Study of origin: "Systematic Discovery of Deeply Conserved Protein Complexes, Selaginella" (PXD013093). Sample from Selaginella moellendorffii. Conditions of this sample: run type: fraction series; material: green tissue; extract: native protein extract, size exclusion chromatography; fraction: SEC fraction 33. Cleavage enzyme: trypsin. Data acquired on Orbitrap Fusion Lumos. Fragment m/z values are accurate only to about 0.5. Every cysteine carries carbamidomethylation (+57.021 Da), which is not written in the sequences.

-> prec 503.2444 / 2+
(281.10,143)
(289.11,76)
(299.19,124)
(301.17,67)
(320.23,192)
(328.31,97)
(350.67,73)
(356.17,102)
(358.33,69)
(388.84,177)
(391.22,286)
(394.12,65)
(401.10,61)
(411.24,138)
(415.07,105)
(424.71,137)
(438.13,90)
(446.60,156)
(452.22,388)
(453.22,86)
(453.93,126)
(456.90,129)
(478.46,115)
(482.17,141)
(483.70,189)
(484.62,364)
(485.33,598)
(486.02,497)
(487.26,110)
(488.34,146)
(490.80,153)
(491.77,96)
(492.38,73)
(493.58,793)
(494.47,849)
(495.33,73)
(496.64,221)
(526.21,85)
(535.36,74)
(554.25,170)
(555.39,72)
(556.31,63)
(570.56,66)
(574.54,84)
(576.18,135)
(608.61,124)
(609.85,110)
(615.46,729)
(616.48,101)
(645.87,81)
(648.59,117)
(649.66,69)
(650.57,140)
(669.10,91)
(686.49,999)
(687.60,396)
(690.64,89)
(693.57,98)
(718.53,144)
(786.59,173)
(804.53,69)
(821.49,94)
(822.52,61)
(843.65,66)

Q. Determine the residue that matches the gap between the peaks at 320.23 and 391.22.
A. They sit 70.99 apart, and that matches alanine (A) (residue mass 71.04).

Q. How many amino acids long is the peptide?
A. Residue count: 8.

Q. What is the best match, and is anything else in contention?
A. YGVAYYNR, highly likely

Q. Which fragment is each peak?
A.
686.49 → y5
494.47 → precursor-H2O 2+
615.46 → y4
687.60 → y5 13C
452.22 → y3
391.22 → b4
320.23 → b3
554.25 → b5
616.48 → y4 13C
453.22 → y3 13C
289.11 → y2
555.39 → b5 13C

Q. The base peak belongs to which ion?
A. The ion observed at m/z 686.49 is y5. It represents the last 5 residues (AYYNR), charge 1+.